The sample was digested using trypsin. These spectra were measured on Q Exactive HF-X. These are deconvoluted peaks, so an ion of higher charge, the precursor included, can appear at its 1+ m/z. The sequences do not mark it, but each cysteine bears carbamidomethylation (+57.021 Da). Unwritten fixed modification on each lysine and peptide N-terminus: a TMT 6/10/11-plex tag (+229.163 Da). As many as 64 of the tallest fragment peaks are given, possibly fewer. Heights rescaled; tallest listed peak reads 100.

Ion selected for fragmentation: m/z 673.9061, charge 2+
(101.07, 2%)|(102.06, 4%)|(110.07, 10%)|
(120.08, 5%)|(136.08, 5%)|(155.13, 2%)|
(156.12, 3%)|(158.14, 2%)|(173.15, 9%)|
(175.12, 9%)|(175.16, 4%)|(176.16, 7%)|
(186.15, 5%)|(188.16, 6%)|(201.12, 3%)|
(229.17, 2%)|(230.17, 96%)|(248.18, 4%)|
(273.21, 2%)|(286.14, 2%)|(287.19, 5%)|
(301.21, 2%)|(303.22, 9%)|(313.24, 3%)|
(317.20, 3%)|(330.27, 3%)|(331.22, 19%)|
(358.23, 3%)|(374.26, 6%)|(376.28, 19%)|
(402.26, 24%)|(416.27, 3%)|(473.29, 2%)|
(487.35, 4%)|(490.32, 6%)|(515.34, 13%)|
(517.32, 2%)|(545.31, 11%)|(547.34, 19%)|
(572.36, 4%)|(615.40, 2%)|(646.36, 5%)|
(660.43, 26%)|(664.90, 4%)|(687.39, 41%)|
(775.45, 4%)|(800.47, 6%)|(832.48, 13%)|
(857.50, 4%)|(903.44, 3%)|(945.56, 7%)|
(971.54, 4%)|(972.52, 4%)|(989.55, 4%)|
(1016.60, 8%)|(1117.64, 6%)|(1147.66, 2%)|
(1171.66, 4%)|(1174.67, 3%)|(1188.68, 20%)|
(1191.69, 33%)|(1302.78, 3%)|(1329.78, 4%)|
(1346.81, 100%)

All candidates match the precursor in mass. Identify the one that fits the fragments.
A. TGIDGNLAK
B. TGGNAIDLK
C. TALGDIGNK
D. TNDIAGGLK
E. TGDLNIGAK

C (TALGDIGNK). Matched ions (b and y): 4 for A, 4 for B, 16 for C, 4 for D and 4 for E.

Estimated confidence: 99%
Labelled peaks: cleaved tag (230.17), LGD internal (286.14), a1 (303.22), b1 (331.22), a2 (374.26), y1 (376.28), b2 (402.26), y2-NH3 (473.29), a3 (487.35), y2 (490.32), b3 (515.34), y3 (547.34), b4 (572.36), y4 (660.43), p-H2O(2+) (664.90), b5 (687.39), y5 (775.45), b6 (800.47), y6 (832.48), b7 (857.50), y7 (945.56), b8 (971.54), y8 (1016.60), p (1346.81)